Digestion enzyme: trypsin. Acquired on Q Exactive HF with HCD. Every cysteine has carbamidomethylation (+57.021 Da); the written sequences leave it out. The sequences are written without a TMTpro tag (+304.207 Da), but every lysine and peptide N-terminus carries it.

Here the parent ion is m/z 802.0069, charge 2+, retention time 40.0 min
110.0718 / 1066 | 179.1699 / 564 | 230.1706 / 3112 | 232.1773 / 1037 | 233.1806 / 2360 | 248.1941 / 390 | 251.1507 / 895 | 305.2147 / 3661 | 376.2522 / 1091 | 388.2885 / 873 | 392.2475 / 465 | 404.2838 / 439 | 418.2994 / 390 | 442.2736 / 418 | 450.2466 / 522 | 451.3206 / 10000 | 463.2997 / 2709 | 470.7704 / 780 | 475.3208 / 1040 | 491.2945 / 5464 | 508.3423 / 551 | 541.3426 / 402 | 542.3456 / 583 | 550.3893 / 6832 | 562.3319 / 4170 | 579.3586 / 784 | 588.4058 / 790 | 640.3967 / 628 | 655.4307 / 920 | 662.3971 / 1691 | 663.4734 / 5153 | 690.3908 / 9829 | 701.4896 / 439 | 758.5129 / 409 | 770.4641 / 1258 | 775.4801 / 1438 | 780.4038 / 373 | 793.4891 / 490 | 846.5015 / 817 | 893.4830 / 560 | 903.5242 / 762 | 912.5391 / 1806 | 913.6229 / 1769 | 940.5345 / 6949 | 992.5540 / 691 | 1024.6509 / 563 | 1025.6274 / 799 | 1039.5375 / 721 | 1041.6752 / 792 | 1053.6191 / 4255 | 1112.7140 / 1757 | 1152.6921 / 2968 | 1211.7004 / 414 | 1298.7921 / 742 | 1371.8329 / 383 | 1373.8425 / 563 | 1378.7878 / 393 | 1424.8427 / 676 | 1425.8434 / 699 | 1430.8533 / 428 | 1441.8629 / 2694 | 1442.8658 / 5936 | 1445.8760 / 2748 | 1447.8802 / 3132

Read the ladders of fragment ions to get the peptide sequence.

Precursor (2+) at m/z 802.0069: neutral mass 1601.999 Da.

y ladder, read from the C-terminal end, beginning with water plus a proton (19.018):
y1 451.3206: +432.3028 = K(+304.21)
y2 550.3893: +99.0687 = V
y3 663.4734: +113.0841 = L/I
y5 913.6229: +250.1495 = a mass that would fit H + L/I
y6 1041.6752: +128.0523 = Q
y7 1112.7140: +71.0388 = A
Beyond the last y ion, up to the whole peptide (MH+): 490.29 = W with the terminal +304.21

b series (read from the N-terminus; start 1.007, a proton):
b1 491.2945: +490.2872 = W with the terminal +304.21
b2 562.3319: +71.0374 = A
b3 690.3908: +128.0589 = Q
b5 940.5345: +250.1437 = a mass that would fit H + L/I
b6 1053.6191: +113.0846 = L/I
b7 1152.6921: +99.0730 = V
Mass difference, last b ion to MH+ minus H2O: 432.30 = K(+304.21)

So far the sequence reads WAQ[250.1437 Da]LVK, with masses in place of the unread parts. I and L are not distinguished.

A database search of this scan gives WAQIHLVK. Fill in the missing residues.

250.1437 = IH (calculated 250.143)
Calculated mass 1601.990 Da; observed 1601.999 Da.

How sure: very likely
Matched peaks: y1 at 451.3206; b3 at 690.3908; b5 at 940.5345; y2 at 550.3893; b1 at 491.2945; y3 at 663.4734; b6 at 1053.6191; b2 at 562.3319; cleaved tag at 305.2147; b7 at 1152.6921; a1 at 463.2997; a5 at 912.5391; y5 at 913.6229; y7 at 1112.7140; a3 at 662.3971; imm. H at 110.0718; int IH at 251.1507; a6 at 1025.6274; y6 at 1041.6752; b5^2 at 470.7704; y6-NH3 at 1024.6509; int AQIH at 450.2466; precursor-NH3^2 at 793.4891